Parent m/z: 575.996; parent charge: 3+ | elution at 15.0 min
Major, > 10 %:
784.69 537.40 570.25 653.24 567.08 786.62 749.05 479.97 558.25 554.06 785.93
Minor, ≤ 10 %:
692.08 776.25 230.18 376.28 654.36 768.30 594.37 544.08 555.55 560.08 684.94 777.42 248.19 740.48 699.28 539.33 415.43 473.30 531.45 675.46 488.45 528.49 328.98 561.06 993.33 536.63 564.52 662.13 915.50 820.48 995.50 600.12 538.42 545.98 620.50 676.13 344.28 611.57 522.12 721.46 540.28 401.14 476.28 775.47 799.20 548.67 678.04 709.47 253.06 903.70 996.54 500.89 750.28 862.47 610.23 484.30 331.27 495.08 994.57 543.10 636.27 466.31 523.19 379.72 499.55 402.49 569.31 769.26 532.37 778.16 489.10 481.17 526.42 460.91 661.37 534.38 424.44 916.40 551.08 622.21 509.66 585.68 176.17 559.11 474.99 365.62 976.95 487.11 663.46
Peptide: [+229.1629]-NGK[+229.1629]AEDNYK[+229.1629]
ID confidence: 99%
Monoisotopic mass: 1724.9666 Da
Share of listed intensity explained: 33%
Bond coverage: 7 of 8
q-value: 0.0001
Measured neutral mass: 1724.966 Da
Order not shown by the fragments: K3-A4
Peak annotations: 344.28 (b1+), 376.28 (y1+), 401.14 (b2+), 415.43 (b4++), 479.97 (b5++), 537.40 (b6++), 539.33 (y2+), 570.25 (prec-H2O+++), 594.37 (b7++), 653.24 (y3+), 654.36 (y3+ 13C), 692.08 (y8++), 740.48 (b3-H2O+), 768.30 (y4+), 769.26 (y4+ 13C)

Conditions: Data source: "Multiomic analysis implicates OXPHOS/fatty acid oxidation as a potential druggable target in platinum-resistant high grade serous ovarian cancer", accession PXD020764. The sample analysed here came from Homo sapiens. Sample conditions: material: cells; health: high grade serous ovarian cancer; extract: acetyl-lysine peptide enrichment (acetylome); multiplexed conditions: cell line pairs (platinum-sensitive and resistant), carboplatin 8 h, 24 h or vehicle, plus bridge channel. Digestion protease: trypsin. MS2 spectra: CID, acquired on Orbitrap Fusion. Fragment masses are of low resolution, good to about 0.5 m/z.